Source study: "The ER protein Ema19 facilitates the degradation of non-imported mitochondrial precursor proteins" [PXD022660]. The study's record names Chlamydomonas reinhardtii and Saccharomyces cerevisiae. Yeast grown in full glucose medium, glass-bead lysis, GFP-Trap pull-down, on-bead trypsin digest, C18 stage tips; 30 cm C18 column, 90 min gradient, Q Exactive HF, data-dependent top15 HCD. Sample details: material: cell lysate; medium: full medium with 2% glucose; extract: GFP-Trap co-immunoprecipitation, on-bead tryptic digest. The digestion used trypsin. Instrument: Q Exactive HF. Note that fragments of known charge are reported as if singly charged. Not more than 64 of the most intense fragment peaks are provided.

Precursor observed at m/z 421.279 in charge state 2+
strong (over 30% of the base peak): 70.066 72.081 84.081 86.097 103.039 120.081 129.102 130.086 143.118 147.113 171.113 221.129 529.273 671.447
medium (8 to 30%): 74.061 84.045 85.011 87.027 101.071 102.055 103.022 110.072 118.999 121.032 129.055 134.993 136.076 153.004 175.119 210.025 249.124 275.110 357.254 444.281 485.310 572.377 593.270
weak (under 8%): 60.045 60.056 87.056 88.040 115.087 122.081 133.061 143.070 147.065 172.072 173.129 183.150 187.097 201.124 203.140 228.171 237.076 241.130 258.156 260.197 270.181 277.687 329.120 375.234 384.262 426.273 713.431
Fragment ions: 147.113 [y1] | 260.197 [y2] | 357.254 [y3] | 444.281 [y4] | 572.377 [y5] | 671.447 [y6] | 171.113 [b2] | 270.181 [b3] | 485.310 [b5] | 129.102 [y1-H2O] | 130.086 [y1-NH3] | 426.273 [y4-H2O] | 277.687 [y5-H2O++] | 143.118 [a2] | 228.171 [VK internal] | 60.045 [Imm-S] | 70.066 [Imm-P] | 72.081 [Imm-V] | 84.081 [Imm-K-NH3] | 86.097 [Imm-L/I]
Likeliest peptide: GLVKSPIK, probability 99%
PTMs: none
Formula: C39H72N10O10
Monoisotopic mass: 840.5433 Da
Share of listed intensity explained: 52%
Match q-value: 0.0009
Measured neutral mass: 840.543 Da